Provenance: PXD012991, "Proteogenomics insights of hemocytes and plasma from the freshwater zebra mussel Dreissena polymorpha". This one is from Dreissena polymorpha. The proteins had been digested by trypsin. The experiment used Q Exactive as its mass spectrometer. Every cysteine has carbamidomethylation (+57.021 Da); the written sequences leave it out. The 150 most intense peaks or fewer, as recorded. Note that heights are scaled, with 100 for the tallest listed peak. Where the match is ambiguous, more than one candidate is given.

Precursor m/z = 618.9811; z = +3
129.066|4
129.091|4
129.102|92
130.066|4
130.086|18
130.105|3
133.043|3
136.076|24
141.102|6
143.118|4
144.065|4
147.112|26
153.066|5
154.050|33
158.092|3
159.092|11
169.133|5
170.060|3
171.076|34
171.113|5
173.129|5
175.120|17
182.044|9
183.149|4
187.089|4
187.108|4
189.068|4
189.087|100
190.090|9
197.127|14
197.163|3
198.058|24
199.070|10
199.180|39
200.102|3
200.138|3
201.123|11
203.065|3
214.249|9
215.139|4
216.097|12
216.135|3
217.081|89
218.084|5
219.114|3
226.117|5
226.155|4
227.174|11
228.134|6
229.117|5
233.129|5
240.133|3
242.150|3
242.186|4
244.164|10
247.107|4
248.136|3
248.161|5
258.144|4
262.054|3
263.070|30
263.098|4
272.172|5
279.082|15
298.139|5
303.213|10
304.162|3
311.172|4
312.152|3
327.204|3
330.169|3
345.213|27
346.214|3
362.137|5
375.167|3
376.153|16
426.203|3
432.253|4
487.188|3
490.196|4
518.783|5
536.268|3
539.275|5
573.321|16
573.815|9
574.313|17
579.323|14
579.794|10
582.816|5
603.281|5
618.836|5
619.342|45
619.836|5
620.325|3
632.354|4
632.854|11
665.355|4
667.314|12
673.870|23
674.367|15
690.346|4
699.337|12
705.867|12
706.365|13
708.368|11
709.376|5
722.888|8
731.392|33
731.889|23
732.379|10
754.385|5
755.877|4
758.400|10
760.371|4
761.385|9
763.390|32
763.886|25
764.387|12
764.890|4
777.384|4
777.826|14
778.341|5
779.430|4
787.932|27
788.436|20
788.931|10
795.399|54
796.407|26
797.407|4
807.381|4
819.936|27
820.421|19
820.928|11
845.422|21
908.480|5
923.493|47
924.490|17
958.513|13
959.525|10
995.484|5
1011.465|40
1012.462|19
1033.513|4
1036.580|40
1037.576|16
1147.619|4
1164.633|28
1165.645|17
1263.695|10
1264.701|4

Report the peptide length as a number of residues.
Number of residues: 15.

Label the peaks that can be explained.
147.112 y1 | 303.213 y2 | 432.253 y3 | 579.323 y4 | 708.368 y5 | 795.399 y6 | 923.493 y7 | 1036.580 y8 | 518.783 y8(2+) | 1164.633 y9 | 582.816 y9(2+) | 1263.695 y10 | 632.354 y10(2+) | 705.867 y11(2+) | 763.390 y12(2+) | 819.936 y13(2+) | 217.081 b2 | 330.169 b3 | 129.102 y1-H2O | 130.086 y1-NH3 | 690.346 y5-H2O | 777.384 y6-H2O | 1147.619 y9-NH3 | 573.815 y9-H2O(2+) | 574.313 y9-NH3(2+) | 673.870 y11-CH4SO(2+) | 754.385 y12-H2O(2+) | 787.932 y13-CH4SO(2+) | 199.070 b2-H2O | 312.152 b3-H2O | 189.087 a2 | 362.137 int(DM(+15.99)V) | 375.167 int(M(+15.99)VQ) | 376.153 int(IDM(+15.99)) | 490.196 int(DM(+15.99)VQ) | 130.105 y1-H2O isotope | 190.090 a2 isotope | 218.084 b2 isotope | 674.367 y11-CH4SO(2+) isotope | 706.365 y11(2+) isotope | 709.376 y5 isotope | 763.886 y12(2+) isotope | 764.387 y12(2+) 2nd isotope | 764.890 y12(2+) 3rd isotope | 788.436 y13-CH4SO(2+) isotope | 788.931 y13-CH4SO(2+) 2nd isotope | 796.407 y6 isotope | 797.407 y6 2nd isotope | 924.490 y7 isotope | 1037.576 y8 isotope | 1165.645 y9 isotope | 1264.701 y10 isotope

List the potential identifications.
SEIDM(+15.99)VQIKSEFERK (99%)

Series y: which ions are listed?
y1, y2, y3, y4, y5, y6, y7, y8, y9, y10, y11, y12 and y13.

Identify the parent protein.
Annexin (DPMN_098065, A0A9D4R6A9), residues 286 to 300.

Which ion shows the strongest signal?
The annotation at m/z 189.087 is a2, which stands for the first 2 residues (SE), charge 1+, minus CO.

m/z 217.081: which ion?
m/z 217.081: b2, the first 2 residues (SE), charge 1+.